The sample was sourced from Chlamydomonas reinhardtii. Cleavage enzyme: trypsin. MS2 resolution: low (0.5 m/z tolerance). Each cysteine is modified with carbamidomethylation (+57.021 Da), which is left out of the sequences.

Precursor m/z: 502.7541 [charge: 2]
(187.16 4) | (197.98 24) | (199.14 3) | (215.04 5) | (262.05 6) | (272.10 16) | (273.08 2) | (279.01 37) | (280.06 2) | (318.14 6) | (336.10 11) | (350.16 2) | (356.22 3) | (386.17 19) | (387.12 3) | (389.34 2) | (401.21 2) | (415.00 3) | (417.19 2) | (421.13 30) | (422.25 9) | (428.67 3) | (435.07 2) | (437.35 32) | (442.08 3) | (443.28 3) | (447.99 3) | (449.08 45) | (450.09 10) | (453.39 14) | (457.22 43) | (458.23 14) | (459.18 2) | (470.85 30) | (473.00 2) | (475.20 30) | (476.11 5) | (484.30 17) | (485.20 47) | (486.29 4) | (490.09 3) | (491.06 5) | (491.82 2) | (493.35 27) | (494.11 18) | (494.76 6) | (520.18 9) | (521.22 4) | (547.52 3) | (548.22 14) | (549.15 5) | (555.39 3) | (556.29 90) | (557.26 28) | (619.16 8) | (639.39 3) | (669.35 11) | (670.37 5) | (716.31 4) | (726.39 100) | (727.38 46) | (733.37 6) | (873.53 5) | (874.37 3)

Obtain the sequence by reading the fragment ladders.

At charge 2+, a precursor m/z of 502.7541 gives a neutral mass of 1003.494 Da.

y fragments, read from the C-terminus, starting with one water and one proton (19.018):
y2 272.10: +253.08 = possibly P + R (order not shown)
y3 386.17: +114.07 = N
y4 457.22: +71.05 = A
y5 556.29: +99.07 = V
y6 669.35: +113.06 = L/I
y7 726.39: +57.04 = G
y8 873.53: +147.14 = a gap consistent with F, or M(+15.99)
Step from the final y ion to the whole peptide (MH+): 130.97 = M

Starting from a proton (1.007), the b series reads from the N-terminus:
b2 279.01: +278.00 = possibly D + Y, or F + M, or M + M(+15.99) (order not shown)
b3 336.10: +57.09 = G
b4 449.08: +112.98 = L/I
b5 548.22: +99.14 = V
b6 619.16: +70.94 = A
b7 733.37: +114.21 = N
Mass difference, last b ion to MH+ minus H2O: 253.12 = possibly P + R (order not shown)

So far the sequence reads M[147.14]GLVAN[253.08], with masses in place of the unread parts. Read L as L or I.

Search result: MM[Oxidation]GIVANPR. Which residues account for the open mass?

Gap 147.14 -> M[Oxidation] (147.035)
Gap 253.08 -> PR (253.154)
Peptide mass: 1003.494 Da (calculated).

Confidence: confident, 98%
Peak labels:
272.10,y2
386.17,y3
457.22,y4
556.29,y5
669.35,y6
726.39,y7
873.53,y8
437.35,y8^2
279.01,b2
336.10,b3
449.08,b4
548.22,b5
619.16,b6
733.37,b7
318.14,b3-H2O
716.31,b7-NH3
520.18,a5
387.12,y3 isotope
450.09,b4 isotope
458.23,y4 isotope
549.15,b5 isotope
557.26,y5 isotope
670.37,y6 isotope
727.38,y7 isotope
874.37,y8 isotope